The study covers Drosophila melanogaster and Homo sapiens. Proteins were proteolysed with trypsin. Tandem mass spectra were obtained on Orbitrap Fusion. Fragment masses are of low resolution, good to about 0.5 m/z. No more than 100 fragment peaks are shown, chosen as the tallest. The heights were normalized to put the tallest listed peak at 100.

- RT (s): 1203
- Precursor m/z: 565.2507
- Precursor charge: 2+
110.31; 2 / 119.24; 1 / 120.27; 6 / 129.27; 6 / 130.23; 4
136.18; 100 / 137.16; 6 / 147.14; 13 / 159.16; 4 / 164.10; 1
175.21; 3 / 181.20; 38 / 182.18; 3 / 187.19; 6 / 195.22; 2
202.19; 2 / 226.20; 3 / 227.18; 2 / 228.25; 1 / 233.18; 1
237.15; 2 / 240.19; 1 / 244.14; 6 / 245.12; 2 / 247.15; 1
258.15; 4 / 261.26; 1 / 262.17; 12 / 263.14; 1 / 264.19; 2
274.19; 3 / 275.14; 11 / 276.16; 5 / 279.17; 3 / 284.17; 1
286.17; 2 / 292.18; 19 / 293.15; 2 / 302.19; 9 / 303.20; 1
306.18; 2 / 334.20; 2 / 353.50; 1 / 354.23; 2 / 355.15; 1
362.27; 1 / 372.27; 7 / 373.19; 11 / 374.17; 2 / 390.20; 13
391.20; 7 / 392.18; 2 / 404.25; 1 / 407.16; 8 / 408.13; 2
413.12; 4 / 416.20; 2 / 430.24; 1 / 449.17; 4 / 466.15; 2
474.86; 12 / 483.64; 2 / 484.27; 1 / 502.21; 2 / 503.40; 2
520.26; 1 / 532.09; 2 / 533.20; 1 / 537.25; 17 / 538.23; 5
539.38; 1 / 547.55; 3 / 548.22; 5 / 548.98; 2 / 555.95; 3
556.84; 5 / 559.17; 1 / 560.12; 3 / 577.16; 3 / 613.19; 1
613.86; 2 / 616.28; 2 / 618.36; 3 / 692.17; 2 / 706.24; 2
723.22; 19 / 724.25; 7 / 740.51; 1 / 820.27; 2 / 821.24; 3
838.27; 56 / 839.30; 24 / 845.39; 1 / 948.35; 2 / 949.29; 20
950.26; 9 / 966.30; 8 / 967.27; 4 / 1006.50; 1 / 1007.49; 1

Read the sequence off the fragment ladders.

The precursor ion at m/z 565.2507 carries charge 2+, so its neutral mass is 1128.487 Da.

Beginning at water plus a proton (19.018), read the y ions from the C-terminus:
y1 147.14: +128.12 = K/Q
y2 262.17: +115.03 = D
y3 390.20: +128.03 = K/Q
y4 537.25: +147.05 = F
y6 838.27: +301.02 = perhaps D + W (order unknown)
What is left from the last y ion to MH+: 291.22 = perhaps C(+57.02) + M, or K/Q + Y (order unknown)

For the b series, read from the N-terminus and start from a proton (1.007):
b2 292.18: +291.17 = perhaps C(+57.02) + M, or K/Q + Y (order unknown)
b3 407.16: +114.98 = D

The complement of y 537.25 lies 186.09 from b 407.16: W

So far the sequence reads (291.17 Da)DWF(K/Q)D(K/Q), with masses in place of the unread parts.

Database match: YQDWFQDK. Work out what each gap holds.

- YQ: calculated 291.122, observed 291.17
The whole peptide comes to 1128.488 Da, against 1128.487 measured.

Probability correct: 0.99
Peak assignments: y1 = 147.14 | immonium W = 159.16 | y2-H2O = 244.14 | y2 = 262.17 | a2 = 264.19 | b2-H2O = 274.19 | b2-NH3 = 275.14 | b2 = 292.18 | y3-H2O = 372.27 | y3-NH3 = 373.19 | y3-NH3 iso1 = 374.17 | y3 = 390.20 | b3 = 407.16 | b3 iso1 = 408.13 | y7-H2O++ = 474.86 | y4 = 537.25 | y4 iso1 = 538.23 | y5 or b5-NH3 = 723.22 | y6 = 838.27 | y6 iso1 = 839.30 | y7-H2O = 948.35 | y7 or b7-NH3 = 966.30